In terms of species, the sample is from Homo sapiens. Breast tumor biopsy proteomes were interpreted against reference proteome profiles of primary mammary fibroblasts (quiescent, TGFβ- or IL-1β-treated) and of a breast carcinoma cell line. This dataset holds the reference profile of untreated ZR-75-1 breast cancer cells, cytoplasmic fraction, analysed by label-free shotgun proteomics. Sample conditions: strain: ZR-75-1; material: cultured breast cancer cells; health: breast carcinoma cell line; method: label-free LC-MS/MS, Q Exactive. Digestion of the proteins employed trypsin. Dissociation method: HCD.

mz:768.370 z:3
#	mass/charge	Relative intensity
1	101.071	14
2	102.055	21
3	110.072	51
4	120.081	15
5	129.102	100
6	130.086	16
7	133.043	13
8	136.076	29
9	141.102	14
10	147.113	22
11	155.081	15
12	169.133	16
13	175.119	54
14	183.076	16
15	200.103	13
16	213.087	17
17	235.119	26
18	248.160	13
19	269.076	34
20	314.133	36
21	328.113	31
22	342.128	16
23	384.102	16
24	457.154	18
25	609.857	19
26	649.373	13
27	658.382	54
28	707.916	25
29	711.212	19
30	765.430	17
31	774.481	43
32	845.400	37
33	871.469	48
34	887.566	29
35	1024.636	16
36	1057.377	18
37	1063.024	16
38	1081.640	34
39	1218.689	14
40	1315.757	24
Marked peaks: 175.119: y(1), 658.382: y(12)(2+), 110.072: immonium H, 871.469: y(16)(2+), 774.481: y(7), 1081.640: y(10), 328.113: int PDD, 887.566: y(8), 235.119: int PH, 707.916: y(13)(2+), 1315.757: y(12), 102.055: immonium E, 609.857: y(11)(2+), 457.154: int EPDD, 213.087: int PD, 765.430: y(14)(2+), 342.128: int EPD, 649.373: y(12)-18(2+)
Assignment: [+43.0058]-MEEEPDDVPHGHITSLAVKR (probable, 90%)
Mods: carbamylation on the N-terminus
Molecular formula: C97H155N29O34S
Share of listed intensity explained: 52%
Protein: N-alpha-acetyltransferase 11 (NAA11, Q9BSU3)
Location: 60-79
Organism: Homo sapiens